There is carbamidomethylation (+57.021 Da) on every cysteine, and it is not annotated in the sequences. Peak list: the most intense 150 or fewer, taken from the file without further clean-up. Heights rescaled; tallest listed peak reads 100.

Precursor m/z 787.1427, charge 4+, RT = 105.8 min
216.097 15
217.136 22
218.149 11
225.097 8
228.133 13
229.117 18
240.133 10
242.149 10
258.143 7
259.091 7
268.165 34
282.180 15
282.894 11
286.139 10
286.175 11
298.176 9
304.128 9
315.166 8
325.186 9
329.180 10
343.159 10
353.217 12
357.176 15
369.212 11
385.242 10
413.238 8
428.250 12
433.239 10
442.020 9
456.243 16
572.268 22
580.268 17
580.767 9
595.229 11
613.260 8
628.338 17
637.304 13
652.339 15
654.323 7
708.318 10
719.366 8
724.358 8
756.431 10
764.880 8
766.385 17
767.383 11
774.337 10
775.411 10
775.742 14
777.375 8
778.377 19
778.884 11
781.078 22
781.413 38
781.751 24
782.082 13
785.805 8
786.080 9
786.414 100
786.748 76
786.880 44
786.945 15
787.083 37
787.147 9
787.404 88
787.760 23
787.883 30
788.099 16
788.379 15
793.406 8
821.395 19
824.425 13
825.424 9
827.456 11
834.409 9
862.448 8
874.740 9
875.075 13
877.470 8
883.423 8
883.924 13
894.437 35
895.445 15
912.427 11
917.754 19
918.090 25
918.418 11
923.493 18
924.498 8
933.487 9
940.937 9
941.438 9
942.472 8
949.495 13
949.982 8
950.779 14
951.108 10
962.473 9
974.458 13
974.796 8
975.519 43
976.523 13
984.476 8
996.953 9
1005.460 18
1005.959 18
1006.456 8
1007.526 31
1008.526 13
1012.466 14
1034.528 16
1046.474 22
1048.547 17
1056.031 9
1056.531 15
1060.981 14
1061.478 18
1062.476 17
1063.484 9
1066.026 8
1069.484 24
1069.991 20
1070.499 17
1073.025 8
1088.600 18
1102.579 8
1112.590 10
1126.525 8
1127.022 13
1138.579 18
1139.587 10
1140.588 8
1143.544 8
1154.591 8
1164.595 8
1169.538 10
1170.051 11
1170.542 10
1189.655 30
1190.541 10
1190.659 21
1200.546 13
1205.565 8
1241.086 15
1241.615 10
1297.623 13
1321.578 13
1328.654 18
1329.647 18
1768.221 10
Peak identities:
- y2 +AK, 218.149
- y4 +SQ, 433.239
- y6 +YQ, 724.358
- y15²⁺, 883.423
- y16²⁺ +D, 940.937
- y17²⁺ +E, 1005.460
- y18²⁺ +Q, 1069.484
- y20²⁺ +SI, 1169.538
- b3 +VAD, 286.139
- b4 +G, 343.159
- b5 +L, 456.243
- y3-NH3, 329.180
- y7-H2O, 834.409
- y8-H2O, 962.473
- y17-NH3²⁺, 996.953
- y18-NH3²⁺, 1060.981
- b10-H2O, 877.470
- a3, 258.143
- a4, 315.166
- a5, 428.250
- y15²⁺ isotope, 883.924
- y16²⁺ isotope, 941.438
- y17²⁺ isotope, 1005.959
- y17²⁺ 2nd isotope, 1006.456
- y18-NH3²⁺ isotope, 1061.478
- y18²⁺ isotope, 1069.991
- y18²⁺ 2nd isotope, 1070.499
Ranked matches:
#1 VADGLPLAASIQEDEQSGRDLQQYQSQAK - 90%
Molecular formula: C132H213N39O50 | Theoretical neutral mass: 3144.5323 Da | Precursor error: +3.0 ppm | Matched intensity: 14% | Cleavages seen: 11 of 28 | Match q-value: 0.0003 | Protein match: SEC22 homolog B, vesicle trafficking protein a (SEC22B, A0A671X3Y2) | Position in protein: 10-38 | Residues the ladder does not order: V1-D3, P6-A9, S10-I11, E15-Q23, Y24-Q25, S26-Q27, A28-K29

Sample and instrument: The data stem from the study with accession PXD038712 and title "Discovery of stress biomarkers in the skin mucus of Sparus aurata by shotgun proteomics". The biological source of the sample is Sparus aurata. Enzyme: trypsin. MS/MS acquired on Q Exactive.